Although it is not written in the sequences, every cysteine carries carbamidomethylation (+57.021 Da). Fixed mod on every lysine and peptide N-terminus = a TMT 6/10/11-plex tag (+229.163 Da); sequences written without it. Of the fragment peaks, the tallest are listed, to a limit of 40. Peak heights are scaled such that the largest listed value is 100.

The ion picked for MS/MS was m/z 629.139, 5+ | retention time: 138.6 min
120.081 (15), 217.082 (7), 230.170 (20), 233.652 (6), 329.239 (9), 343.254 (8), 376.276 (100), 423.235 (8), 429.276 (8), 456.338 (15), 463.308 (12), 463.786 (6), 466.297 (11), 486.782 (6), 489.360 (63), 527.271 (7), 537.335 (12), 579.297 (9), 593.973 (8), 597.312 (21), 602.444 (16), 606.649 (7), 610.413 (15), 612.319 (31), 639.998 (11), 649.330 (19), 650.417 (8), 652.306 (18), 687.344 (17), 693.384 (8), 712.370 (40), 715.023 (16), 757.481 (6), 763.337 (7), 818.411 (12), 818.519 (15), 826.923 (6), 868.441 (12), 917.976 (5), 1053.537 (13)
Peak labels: y1+ (376.276), y2+ (489.360), y3+ (602.444), y5+ (818.519), b1+ (329.239), b2+ (466.297), b2++ (233.652), b3+ (537.335), b4+ (650.417), b7+ (1053.537), b7++ (527.271), b10++ (712.370), b12++ (818.411), internal-SE (217.082), cleaved tag (230.170)
Interpretation: VHAIQCDVRDPDM[Oxidation]VQNTVSELIK
Assignment confidence: 90%
Molecular formula: C128[13C]8H227N35[15N]2O43S2
Calculated mass: 3140.6364 Da
Explained intensity: 54%
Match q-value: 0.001
Species: Homo sapiens
Neutral mass: 3140.659 Da

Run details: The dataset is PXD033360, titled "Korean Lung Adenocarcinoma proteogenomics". Sampled organism(s): Homo sapiens. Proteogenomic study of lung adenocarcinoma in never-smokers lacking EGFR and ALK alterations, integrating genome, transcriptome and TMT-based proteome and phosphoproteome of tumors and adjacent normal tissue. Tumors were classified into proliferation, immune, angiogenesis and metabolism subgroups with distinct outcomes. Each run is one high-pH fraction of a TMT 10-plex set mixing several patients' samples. The sample: material: lung tissue; clinical group: never-smoker lung adenocarcinoma without EGFR or ALK alteration; extract: tryptic peptides, high-pH reversed-phase fraction, global proteome; fraction: 18. Proteins were cut into peptides with trypsin. Spectra from Q Exactive, fragmentation method HCD.